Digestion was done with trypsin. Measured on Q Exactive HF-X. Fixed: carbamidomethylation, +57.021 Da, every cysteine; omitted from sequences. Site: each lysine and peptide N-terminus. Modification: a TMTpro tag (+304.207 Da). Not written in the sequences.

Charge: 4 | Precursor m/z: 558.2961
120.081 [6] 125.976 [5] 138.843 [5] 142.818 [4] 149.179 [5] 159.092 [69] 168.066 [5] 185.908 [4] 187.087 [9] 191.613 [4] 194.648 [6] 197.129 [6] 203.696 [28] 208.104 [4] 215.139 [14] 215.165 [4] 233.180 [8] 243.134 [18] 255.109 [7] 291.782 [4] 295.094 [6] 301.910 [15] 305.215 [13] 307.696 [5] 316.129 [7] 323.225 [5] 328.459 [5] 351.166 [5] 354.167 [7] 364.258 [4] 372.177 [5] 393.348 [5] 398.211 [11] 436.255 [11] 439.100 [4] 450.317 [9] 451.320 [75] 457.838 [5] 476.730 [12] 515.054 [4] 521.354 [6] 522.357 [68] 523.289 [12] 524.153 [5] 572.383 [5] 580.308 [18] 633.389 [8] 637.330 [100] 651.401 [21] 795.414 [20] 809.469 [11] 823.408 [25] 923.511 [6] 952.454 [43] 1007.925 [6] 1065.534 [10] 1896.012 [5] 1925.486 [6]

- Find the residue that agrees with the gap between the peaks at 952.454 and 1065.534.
  The difference is 113.080, which corresponds to leucine or isoleucine (L/I), residue mass 113.084.

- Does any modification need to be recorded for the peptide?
  No, nothing to report.

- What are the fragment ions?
  451.32 y1+ +K; 522.36 y2+ +A; 651.40 y3+ +E; 809.47 y5+ +GT; 923.51 y6+ +N; 436.26 b1+ +M; 523.29 b2+ +S; 580.31 b3+ +G; 637.33 b4+ +G; 823.41 b5+ +W; 952.45 b6+ +E; 1065.53 b7+ +L; 633.39 y3-H2O+; 795.41 a5+; 215.14 int. EL-CO; 243.13 int. EL; 316.13 int. WE; 354.17 int. ELE-H2O; 372.18 int. ELE; 159.09 immonium W; 305.22 tag ion

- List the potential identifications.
  1) MSGGWELELNGTEAK [very strong]

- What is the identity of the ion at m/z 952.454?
  The ion at m/z 952.454 is b6+, corresponding to the first 6 residues (MSGGWE), charge 1+.

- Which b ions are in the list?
  b1, b2, b3, b4, b5, b6 and b7.

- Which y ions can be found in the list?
  y1, y2, y3, y5 and y6.